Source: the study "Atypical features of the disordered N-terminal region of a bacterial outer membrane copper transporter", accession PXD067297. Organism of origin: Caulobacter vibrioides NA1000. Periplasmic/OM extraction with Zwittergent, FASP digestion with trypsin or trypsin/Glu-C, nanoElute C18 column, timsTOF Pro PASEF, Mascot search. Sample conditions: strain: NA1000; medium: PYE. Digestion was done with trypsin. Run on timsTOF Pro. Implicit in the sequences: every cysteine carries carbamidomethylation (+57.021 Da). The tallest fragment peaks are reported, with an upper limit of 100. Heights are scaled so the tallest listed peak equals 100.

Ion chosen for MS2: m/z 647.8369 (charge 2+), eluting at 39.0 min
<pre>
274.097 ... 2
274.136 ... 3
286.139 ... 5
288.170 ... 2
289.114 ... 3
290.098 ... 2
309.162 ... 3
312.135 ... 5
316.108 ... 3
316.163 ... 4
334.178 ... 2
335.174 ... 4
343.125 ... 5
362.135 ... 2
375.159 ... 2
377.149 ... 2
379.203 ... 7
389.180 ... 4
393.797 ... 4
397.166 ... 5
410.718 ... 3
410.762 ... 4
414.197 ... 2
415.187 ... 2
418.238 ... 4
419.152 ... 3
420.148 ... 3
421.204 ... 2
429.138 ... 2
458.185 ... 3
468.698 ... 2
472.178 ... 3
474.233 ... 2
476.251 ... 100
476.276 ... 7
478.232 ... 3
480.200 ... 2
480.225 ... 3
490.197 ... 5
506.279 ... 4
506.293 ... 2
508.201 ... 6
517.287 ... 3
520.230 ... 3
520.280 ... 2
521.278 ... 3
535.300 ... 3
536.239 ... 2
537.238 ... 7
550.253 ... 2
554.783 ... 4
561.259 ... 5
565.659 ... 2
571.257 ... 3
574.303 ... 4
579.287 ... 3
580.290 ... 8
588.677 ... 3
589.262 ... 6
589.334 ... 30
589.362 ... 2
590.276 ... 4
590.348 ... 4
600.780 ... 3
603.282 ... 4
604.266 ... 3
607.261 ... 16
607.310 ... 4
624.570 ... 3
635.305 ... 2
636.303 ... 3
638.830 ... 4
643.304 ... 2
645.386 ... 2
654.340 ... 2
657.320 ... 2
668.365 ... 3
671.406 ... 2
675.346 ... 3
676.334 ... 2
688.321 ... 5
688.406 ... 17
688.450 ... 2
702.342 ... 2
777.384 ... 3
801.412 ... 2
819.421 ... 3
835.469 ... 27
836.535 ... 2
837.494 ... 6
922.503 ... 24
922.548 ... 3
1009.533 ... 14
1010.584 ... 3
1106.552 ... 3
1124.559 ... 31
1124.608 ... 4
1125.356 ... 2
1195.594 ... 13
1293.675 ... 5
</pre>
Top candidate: VADSSFVIPTMK
Match probability: 99%
Chemical formula: C58H95N13O18S; Calculated monoisotopic mass: 1293.6639 Da; Bond coverage: 9 of 11; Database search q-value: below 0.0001; Protein's organism: Caulobacter vibrioides; Neutral mass: 1293.659 Da; Cleavage: one end was not made by the enzyme; Order not fixed by the main ion series: T10-K12
Identified fragments: 379.203: y3, 476.251: y4, 589.334: y5, 688.406: y6, 835.469: y7, 418.238: y7(2+), 922.503: y8, 1009.533: y9, 1124.559: y10, 1195.594: y11, 286.139: b3, 819.421: b8, 1106.552: y10-H2O, 589.262: b6-H2O, 688.321: b7-H2O, 801.412: b8-H2O, 638.830: precursor-H2O(2+), 290.098: internal-DSS, 421.204: internal-SSFV